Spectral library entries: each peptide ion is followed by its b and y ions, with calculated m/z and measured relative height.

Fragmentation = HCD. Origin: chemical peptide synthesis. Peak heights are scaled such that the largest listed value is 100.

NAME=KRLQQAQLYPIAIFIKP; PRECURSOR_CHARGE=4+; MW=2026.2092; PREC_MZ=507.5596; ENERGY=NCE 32
MZ 483.796 INT 100 <b8²⁺>
MZ 565.327 INT 91 <b9²⁺>
MZ 427.254 INT 40 <b7²⁺>
MZ 504.318 INT 27 <y4>
MZ 244.166 INT 24 <y2>
MZ 116.071 INT 21 <y1>
MZ 688.439 INT 20 <y6>
MZ 705.914 INT 17 <b12²⁺>
MZ 613.854 INT 15 <b10²⁺>
MZ 670.396 INT 15 <b11²⁺>
MZ 617.402 INT 12 <y5>
MZ 449.792 INT 9 <y8²⁺>
MZ 357.250 INT 9 <y3>
MZ 898.576 INT 8 <y8>
MZ 1129.648 INT 5 <b9>
MZ 309.205 INT 5 <y5²⁺>
MZ 966.584 INT 5 <b8>
MZ 252.663 INT 5 <y4²⁺>
MZ 853.500 INT 4 <b7>
MZ 801.523 INT 3 <y7>
MZ 762.456 INT 3 <b13²⁺>
MZ 526.346 INT 3 <b4>
MZ 725.442 INT 3 <b6>
MZ 377.221 INT 2 <b9³⁺>
MZ 654.405 INT 2 <b5>
MZ 363.224 INT 2 <b6²⁺>
MZ 285.172 INT 2 <b7³⁺>
MZ 409.572 INT 1 <b10³⁺>

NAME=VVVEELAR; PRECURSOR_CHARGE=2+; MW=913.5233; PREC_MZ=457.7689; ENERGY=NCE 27
MZ 716.394 INT 100 <y6>
MZ 199.144 INT 39 <b2>
MZ 617.325 INT 33 <y5>
MZ 488.283 INT 17 <y4>
MZ 815.462 INT 9 <y7>
MZ 358.701 INT 6 <y6²⁺>
MZ 359.240 INT 5 <y3>
MZ 175.119 INT 3 <y1>
MZ 298.213 INT 3 <b3>
MZ 246.156 INT 2 <y2>
MZ 408.235 INT 1 <y7²⁺>
MZ 427.255 INT 1 <b4>
MZ 556.298 INT 1 <b5>
MZ 309.166 INT 1 <y5²⁺>

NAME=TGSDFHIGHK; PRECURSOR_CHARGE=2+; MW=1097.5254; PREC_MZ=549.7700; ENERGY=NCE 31
MZ 499.246 INT 100 <y9²⁺>
MZ 159.076 INT 92 <b2>
MZ 341.193 INT 84 <y3>
MZ 591.336 INT 74 <y5>
MZ 470.735 INT 71 <y8²⁺>
MZ 454.277 INT 65 <y4>
MZ 940.464 INT 61 <y8>
MZ 738.405 INT 59 <y6>
MZ 645.263 INT 52 <b6>
MZ 147.113 INT 49 <y1>
MZ 853.432 INT 46 <y7>
MZ 361.135 INT 39 <b4>
MZ 997.485 INT 38 <y9>
MZ 758.347 INT 37 <b7>
MZ 952.427 INT 33 <b9>
MZ 284.172 INT 25 <y2>
MZ 369.706 INT 21 <y6²⁺>
MZ 427.219 INT 20 <y7²⁺>
MZ 246.108 INT 20 <b3>
MZ 815.368 INT 19 <b8>
MZ 476.717 INT 13 <b9²⁺>
MZ 508.204 INT 8 <b5>
MZ 296.172 INT 7 <y5²⁺>

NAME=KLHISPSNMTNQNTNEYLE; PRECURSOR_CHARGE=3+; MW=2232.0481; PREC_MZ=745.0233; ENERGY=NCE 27
MZ 905.431 INT 100 <b16²⁺>
MZ 148.060 INT 98 <y1>
MZ 261.145 INT 70 <y2>
MZ 986.963 INT 58 <b17²⁺>
MZ 1043.505 INT 18 <b18²⁺>
MZ 555.292 INT 18 <b10²⁺>
MZ 733.364 INT 16 <b13²⁺>
MZ 424.208 INT 14 <y3>
MZ 242.186 INT 13 <b2>
MZ 492.329 INT 12 <b4>
MZ 840.910 INT 12 <b15²⁺>
MZ 579.361 INT 9 <b5>
MZ 1223.620 INT 8 <b11>
MZ 439.248 INT 8 <b8²⁺>
MZ 504.768 INT 7 <b9²⁺>

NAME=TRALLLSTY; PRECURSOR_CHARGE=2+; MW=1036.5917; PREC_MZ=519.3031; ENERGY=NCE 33
MZ 668.445 INT 100 <b6>
MZ 182.081 INT 95 <y1>
MZ 555.361 INT 88 <b5>
MZ 283.129 INT 58 <y2>
MZ 755.477 INT 50 <b7>
MZ 856.525 INT 28 <b8>
MZ 442.277 INT 22 <b4>
MZ 370.161 INT 5 <y3>
MZ 258.156 INT 4 <b2>
MZ 329.193 INT 3 <b3>
MZ 334.726 INT 2 <b6²⁺>
MZ 278.184 INT 2 <b5²⁺>
MZ 378.242 INT 2 <b7²⁺>
MZ 483.245 INT 1 <y4>
MZ 221.642 INT 1 <b4²⁺>

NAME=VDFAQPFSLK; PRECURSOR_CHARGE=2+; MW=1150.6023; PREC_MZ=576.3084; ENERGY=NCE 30
MZ 591.350 INT 100 <y5>
MZ 937.514 INT 59 <y8>
MZ 790.446 INT 48 <y7>
MZ 1052.541 INT 41 <y9>
MZ 215.103 INT 36 <b2>
MZ 719.409 INT 23 <y6>
MZ 362.171 INT 23 <b3>
MZ 469.261 INT 11 <y8²⁺>
MZ 347.229 INT 11 <y3>
MZ 433.208 INT 9 <b4>
MZ 147.113 INT 5 <y1>
MZ 561.267 INT 5 <b5>
MZ 494.297 INT 4 <y4>
MZ 260.197 INT 4 <y2>
MZ 360.208 INT 2 <y6²⁺>

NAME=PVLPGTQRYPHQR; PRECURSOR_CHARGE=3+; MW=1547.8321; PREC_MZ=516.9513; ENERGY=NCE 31
MZ 620.321 INT 100 <y10²⁺>
MZ 676.863 INT 60 <y11²⁺>
MZ 197.128 INT 33 <b2>
MZ 726.397 INT 22 <y12²⁺>
MZ 310.213 INT 8 <b3>
MZ 175.119 INT 7 <y1>
MZ 571.794 INT 4 <y9²⁺>
MZ 700.353 INT 2 <y5>
MZ 537.289 INT 2 <y4>
MZ 543.284 INT 1 <y8²⁺>

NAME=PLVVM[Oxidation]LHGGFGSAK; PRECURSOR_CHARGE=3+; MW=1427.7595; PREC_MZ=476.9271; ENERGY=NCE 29
MZ 609.819 INT 100 <y12²⁺>
MZ 211.144 INT 51 <b2>
MZ 560.284 INT 48 <y11²⁺>
MZ 666.361 INT 47 <y13²⁺>
MZ 623.315 INT 29 <y7>
MZ 510.750 INT 21 <y10²⁺>
MZ 147.113 INT 15 <y1>
MZ 760.374 INT 14 <y8>
MZ 380.690 INT 12 <y8²⁺>
MZ 310.213 INT 10 <b3>
MZ 873.458 INT 7 <y9>
MZ 218.150 INT 6 <y2>
MZ 566.293 INT 5 <y6>
MZ 403.733 INT 5 <b7²⁺>
MZ 437.233 INT 5 <y9²⁺>
MZ 1020.493 INT 4 <y10>
MZ 409.281 INT 4 <b4>
MZ 362.203 INT 3 <y4>
MZ 606.316 INT 3 <b12²⁺>
MZ 556.316 INT 3 <b5>
MZ 562.800 INT 3 <b11²⁺>
MZ 305.182 INT 2 <y3>
MZ 432.244 INT 2 <b8²⁺>
MZ 669.400 INT 2 <b6>
MZ 460.755 INT 2 <b9²⁺>
MZ 509.272 INT 2 <y5>
MZ 1119.562 INT 2 <y11>
MZ 534.289 INT 1 <b10²⁺>
MZ 641.834 INT 1 <b13²⁺>
MZ 806.459 INT 1 <b7>

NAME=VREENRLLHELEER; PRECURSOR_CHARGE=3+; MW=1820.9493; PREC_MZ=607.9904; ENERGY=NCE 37
MZ 175.119 INT 100 <y1>
MZ 304.162 INT 64 <y2>
MZ 759.905 INT 39 <b12²⁺>
MZ 638.841 INT 34 <b10²⁺>
MZ 784.406 INT 29 <b6>
MZ 546.288 INT 26 <y4>
MZ 783.897 INT 25 <y12²⁺>
MZ 812.390 INT 25 <y6>
MZ 675.331 INT 23 <y5>
MZ 406.698 INT 19 <y6²⁺>
MZ 654.855 INT 18 <y10²⁺>

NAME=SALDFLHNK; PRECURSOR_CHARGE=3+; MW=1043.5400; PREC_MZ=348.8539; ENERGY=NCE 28
MZ 131.081 INT 100 <y2²⁺>
MZ 398.215 INT 56 <y3>
MZ 773.394 INT 55 <y6>
MZ 658.367 INT 32 <y5>
MZ 159.076 INT 25 <b2>
MZ 511.299 INT 25 <y4>
MZ 261.156 INT 24 <y2>
MZ 329.687 INT 14 <y5²⁺>
MZ 387.201 INT 14 <y6²⁺>
MZ 443.743 INT 11 <y7²⁺>
MZ 147.113 INT 5 <y1>
MZ 479.261 INT 2 <y8²⁺>
MZ 256.153 INT 2 <y4²⁺>
MZ 886.478 INT 1 <y7>
MZ 199.611 INT 1 <y3²⁺>
MZ 272.160 INT 1 <b3>

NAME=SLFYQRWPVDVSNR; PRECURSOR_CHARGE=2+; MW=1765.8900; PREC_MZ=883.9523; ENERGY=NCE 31
MZ 475.262 INT 100 <y4>
MZ 1292.642 INT 50 <b10>
MZ 786.410 INT 27 <y7>
MZ 175.119 INT 17 <y1>
MZ 972.490 INT 17 <y8>
MZ 795.415 INT 14 <b6>
MZ 348.192 INT 13 <b3>
MZ 201.123 INT 10 <b2>
MZ 981.494 INT 7 <b7>
MZ 376.194 INT 7 <y3>
MZ 590.289 INT 6 <y5>
MZ 1177.615 INT 3 <b9>
MZ 511.255 INT 3 <b4>
MZ 1391.711 INT 3 <b11>
MZ 1592.786 INT 3 <b13>
MZ 564.799 INT 3 <y9²⁺>
MZ 639.314 INT 2 <b5>
MZ 783.894 INT 2 <y12²⁺>
MZ 710.360 INT 2 <y11²⁺>
MZ 628.828 INT 2 <y10²⁺>
MZ 689.358 INT 2 <y6>
MZ 289.162 INT 2 <y2>
MZ 646.825 INT 1 <b10²⁺>
MZ 1478.743 INT 1 <b12>
MZ 1128.591 INT 1 <y9>

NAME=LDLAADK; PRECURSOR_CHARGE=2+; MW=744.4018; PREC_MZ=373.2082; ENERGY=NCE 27
MZ 632.325 INT 100 <y6>
MZ 517.298 INT 91 <y5>
MZ 404.214 INT 57 <y4>
MZ 229.118 INT 50 <b2>
MZ 333.177 INT 43 <y3>
MZ 262.140 INT 36 <y2>
MZ 147.113 INT 15 <y1>
MZ 342.202 INT 4 <b3>
MZ 259.153 INT 3 <y5²⁺>
MZ 413.239 INT 1 <b4>